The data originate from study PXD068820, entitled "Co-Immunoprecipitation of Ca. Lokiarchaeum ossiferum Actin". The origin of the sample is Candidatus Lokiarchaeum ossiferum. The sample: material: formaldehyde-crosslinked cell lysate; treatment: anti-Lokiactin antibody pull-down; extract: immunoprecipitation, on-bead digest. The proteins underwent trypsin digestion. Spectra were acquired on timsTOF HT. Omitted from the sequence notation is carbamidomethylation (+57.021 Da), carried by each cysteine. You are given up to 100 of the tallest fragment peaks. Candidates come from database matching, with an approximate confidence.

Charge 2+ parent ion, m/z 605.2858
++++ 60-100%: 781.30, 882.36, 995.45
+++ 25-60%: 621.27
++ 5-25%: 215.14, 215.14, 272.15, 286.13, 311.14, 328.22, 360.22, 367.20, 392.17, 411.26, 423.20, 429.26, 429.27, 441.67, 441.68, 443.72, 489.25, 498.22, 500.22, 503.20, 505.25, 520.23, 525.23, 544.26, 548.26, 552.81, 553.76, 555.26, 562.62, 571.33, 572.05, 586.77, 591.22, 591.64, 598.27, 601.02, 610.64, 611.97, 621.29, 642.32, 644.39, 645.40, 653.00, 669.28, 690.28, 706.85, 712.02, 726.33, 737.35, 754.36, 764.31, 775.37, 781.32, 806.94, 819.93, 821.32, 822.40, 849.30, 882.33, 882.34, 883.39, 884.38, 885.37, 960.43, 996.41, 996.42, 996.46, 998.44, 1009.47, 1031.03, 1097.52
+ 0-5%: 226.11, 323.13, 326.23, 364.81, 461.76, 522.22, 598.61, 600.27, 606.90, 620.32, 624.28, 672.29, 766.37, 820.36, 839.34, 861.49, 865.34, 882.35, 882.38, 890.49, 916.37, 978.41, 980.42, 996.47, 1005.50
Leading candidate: TIITCTQCGR
Chance of being right: 99%
Elemental formula: C47H84N16O17S2; Mass error: -5.9 ppm; Intensity explained: 41%; Backbone bonds with an ion: 6 of 9; Protein match: Ferredoxin (NEF87_000082, A0ABY6HLN0); Position in protein: 47-56; Species: Candidatus Lokiarchaeum; Neutral mass: 1208.557 Da; Order taken from the database: T1-I2, C8-R10
Ions assigned: 215.14 is b2, 311.14 is y5 2+, 328.22 is b3, 392.17 is y3, 411.26 is b4-H2O, 429.27 is b4, 441.68 is y7 2+, 498.22 is y8 2+, 503.20 is y4-NH3, 520.23 is y4, 621.27 is y5, 781.30 is y6, 865.34 is y7-NH3, 882.36 is y7, 960.43 is b8-H2O, 978.41 is y8-NH3, 995.45 is y8